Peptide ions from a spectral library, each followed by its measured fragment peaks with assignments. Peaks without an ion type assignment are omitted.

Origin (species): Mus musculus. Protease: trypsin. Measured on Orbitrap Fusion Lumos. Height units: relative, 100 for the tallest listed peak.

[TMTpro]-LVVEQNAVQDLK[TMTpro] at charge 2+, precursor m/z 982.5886
305.214, 41 "tag ion"; 390.304, 33 "a1"; 418.298, 100 "b1"; 451.319, 63 "y1"
489.372, 11 "a2"; 517.367, 90 "b2"; 564.404, 58 "y2"; 588.440, 8 "a3"
616.435, 52 "b3"; 679.430, 27 "y3"; 745.477, 38 "b4"; 789.476, 6 "y4-H2O"
807.488, 42 "y4"; 873.534, 24 "b5"; 906.558, 20 "y5"; 959.579, 7 "y6-H2O"
974.073, 14 "precursor-NH3²⁺"; 977.590, 12 "y6"; 987.579, 26 "b6"; 1058.615, 46 "b7"
1091.635, 16 "y7"; 1157.683, 20 "b8"; 1219.692, 10 "y8"; 1285.735, 6 "b9"
1348.743, 15 "y9"; 1383.748, 6 "b10-NH3"; 1400.768, 30 "b10"; 1447.801, 9 "y10"
1546.877, 10 "y11"
Match confidence: 99%